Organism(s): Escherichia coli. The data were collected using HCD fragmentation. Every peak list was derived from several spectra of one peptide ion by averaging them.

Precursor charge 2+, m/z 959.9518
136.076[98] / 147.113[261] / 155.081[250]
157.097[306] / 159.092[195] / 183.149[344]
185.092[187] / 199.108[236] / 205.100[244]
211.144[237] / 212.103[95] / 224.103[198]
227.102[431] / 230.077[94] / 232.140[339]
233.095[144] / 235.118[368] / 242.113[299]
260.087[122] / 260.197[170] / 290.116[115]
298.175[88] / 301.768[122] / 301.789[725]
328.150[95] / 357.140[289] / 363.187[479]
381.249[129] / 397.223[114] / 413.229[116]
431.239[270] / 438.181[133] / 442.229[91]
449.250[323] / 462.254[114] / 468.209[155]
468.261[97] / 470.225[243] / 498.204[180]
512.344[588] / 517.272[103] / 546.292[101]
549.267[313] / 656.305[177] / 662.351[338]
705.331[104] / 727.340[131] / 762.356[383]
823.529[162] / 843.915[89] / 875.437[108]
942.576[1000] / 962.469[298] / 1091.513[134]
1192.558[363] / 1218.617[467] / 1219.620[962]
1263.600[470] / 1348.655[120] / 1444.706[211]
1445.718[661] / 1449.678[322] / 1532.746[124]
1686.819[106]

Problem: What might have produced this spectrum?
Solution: SGDPIWATESIGGMGLDGR [99%]

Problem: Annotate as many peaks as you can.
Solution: 159.092 = Imm-W; 232.140 = y2+; 260.087 = b3+; 357.140 = b4+; 397.223 = int PIW; 442.229 = a5+; 468.261 = int PIWA; 470.225 = b5+; 517.272 = y5+; 656.305 = b6+; 705.331 = y7+; 727.340 = b7+; 762.356 = y8+; 875.437 = y9+; 962.469 = y10+; 1091.513 = y11+; 1192.558 = y12+; 1263.600 = y13+; 1449.678 = y14+

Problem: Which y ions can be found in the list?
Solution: y2, y5, y7, y8, y9, y10, y11, y12, y13 and y14.

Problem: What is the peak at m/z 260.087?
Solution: Peak at m/z 260.087, assigned b3+: the first 3 residues (SGD), charge 1+.